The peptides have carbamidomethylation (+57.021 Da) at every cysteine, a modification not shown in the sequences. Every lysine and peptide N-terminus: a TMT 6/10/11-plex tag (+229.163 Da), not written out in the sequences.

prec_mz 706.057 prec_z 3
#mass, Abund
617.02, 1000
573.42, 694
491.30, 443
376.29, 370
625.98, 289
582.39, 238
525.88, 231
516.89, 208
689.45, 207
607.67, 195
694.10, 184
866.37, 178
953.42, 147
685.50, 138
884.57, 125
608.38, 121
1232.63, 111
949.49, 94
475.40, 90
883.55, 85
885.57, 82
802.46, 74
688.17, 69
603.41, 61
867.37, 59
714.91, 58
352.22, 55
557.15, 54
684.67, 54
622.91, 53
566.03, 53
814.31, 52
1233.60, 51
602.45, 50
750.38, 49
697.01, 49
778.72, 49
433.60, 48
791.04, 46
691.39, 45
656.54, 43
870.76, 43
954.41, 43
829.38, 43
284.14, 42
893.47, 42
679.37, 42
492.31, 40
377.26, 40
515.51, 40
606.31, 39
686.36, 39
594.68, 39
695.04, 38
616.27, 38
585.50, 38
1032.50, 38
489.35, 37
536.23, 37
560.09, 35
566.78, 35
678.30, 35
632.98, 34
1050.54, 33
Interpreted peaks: y4²⁺ (352.22) | y1 (376.29) | y1 13C (377.26) | b7²⁺ or b3 (475.40) | y2 (491.30) | y2 13C (492.31) | b8-H2O²⁺ (516.89) | b8²⁺ (525.88) | b9-H2O²⁺ (573.42) | b9²⁺ (582.39) | y3 (606.31) | b10-H2O²⁺ (617.02) | b10²⁺ (625.98) | b5 (689.45) | b6 (802.46) | y5 (866.37) | y5 13C (867.37) | b7 (949.49) | y6 (953.42) | y6 13C (954.41) | b8 (1050.54) | b10-H2O (1232.63) | b10-H2O 13C (1233.60)
Candidate peptides:
- ASSTLLFTLSYPDDK - very strong
PTMs: only the fixed ones | Matched intensity: 66% | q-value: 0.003 | Protein match: Isoform 2 of PAN2-PAN3 deadenylation complex catalytic subunit PAN2 (PAN2, Q504Q3-2) | Organism: Homo sapiens | Measured neutral mass: 2115.149 Da | Residues the ladder does not order: A1-L5

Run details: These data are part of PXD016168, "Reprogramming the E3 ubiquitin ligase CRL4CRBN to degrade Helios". Sample organism: Homo sapiens. Experimental condition: run type: fraction series; strain: Jurkat; material: cells; health: T-cell acute lymphoblastic leukemia cell line; time: 4 hours; tmt channels: vehicle (DMSO) x3, ALV1 1 µM, ALV2 1 µM; fraction: 6. The protease used was trypsin. For these measurements the instrument was Orbitrap Fusion Lumos and fragmentation was done by CID. Fragment m/z values are accurate only to about 0.5.